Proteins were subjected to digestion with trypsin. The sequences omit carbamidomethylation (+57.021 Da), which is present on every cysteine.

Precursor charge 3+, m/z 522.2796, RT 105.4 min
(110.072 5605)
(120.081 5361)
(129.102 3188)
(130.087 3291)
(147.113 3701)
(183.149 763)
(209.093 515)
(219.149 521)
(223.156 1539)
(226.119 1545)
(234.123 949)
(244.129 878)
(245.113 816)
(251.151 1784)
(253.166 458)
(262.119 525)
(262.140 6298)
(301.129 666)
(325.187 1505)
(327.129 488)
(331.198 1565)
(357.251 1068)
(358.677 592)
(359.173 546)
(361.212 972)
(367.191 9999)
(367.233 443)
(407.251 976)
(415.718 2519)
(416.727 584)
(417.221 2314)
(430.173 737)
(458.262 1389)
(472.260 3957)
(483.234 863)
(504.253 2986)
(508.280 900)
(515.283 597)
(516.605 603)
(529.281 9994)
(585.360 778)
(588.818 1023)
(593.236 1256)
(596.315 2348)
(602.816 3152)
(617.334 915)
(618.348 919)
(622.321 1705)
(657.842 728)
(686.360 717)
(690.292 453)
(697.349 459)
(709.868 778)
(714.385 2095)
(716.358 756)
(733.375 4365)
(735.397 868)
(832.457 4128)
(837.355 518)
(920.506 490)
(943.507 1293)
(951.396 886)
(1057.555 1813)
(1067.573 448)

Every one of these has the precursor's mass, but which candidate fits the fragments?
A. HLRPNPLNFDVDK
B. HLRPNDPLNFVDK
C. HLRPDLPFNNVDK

Answer B: HLRPNDPLNFVDK. The b and y ion matches total 10 for A, 21 for B and 9 for C.

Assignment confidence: firm, 99%
What each peak is: 110.072: imm(H); 120.081: imm(F); 129.102: y1-18; 130.087: y1-17; 147.113: y1; 223.156: a2; 234.123: internal NF-28; 244.129: y2-18; 245.113: y2-17; 251.151: b2; 262.119: internal NF; 262.140: y2; 325.187: internal PLN; 327.129: internal PND; 358.677: b6-17(2+); 361.212: y3; 367.191: b6(2+); 407.251: b3; 415.718: b7(2+); 472.260: b8(2+); 483.234: internal RPND; 508.280: y4; 516.605: p-17(3+); 529.281: b9(2+); 602.816: b10(2+); 618.348: b5; 622.321: y5; 657.842: y11(2+); 709.868: b12(2+); 714.385: y12(2+); 733.375: b6; 735.397: y6; 832.457: y7; 943.507: b8; 1057.555: b9
Probable second peptide in the scan: YHEYPFNLSGGQR, charge 3, m/z 523.25; its peaks: 301.129: b2; 417.221: y4; 430.173: b3; 504.253: y5; 593.236: b4; 617.334: y6; 690.292: b5; 837.355: b6; 951.396: b7